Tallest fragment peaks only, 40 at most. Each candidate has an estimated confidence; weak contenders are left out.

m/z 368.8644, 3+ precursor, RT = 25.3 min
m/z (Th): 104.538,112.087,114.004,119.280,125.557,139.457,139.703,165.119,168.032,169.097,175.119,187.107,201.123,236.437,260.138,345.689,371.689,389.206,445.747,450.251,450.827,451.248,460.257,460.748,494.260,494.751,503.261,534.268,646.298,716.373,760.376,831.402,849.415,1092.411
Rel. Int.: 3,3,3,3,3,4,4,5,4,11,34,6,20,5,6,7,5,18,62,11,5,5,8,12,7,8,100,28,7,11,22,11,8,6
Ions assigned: y(1) at 175.119, y(4) at 534.268, y(5)++ at 345.689, y(6)++ at 389.206, y(7)++ at 445.747, y(8)++ at 503.261, y(6)-NH3 at 760.376, y(8)-H2O++ at 494.260, y(8)-NH3++ at 494.751, a(2) at 187.107, int(IS) at 201.123, immonium R-NH3 at 112.087
Possible sequences: {"VDISRPFDR": "very high"}
Molecular formula: C48H77N15O15; Mass error: -0.9 ppm; Intensity explained: 69%; Bonds covered: 6 of 8; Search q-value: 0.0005

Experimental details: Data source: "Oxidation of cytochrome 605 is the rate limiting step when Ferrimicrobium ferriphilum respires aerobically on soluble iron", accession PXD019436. The sample material stems from Ferrimicrobium acidiphilum DSM 19497. Conditions of this sample: strain: DSM 19497; material: cells. Proteins were cut into peptides with trypsin. Fragmentation: HCD; instrument: Orbitrap Fusion.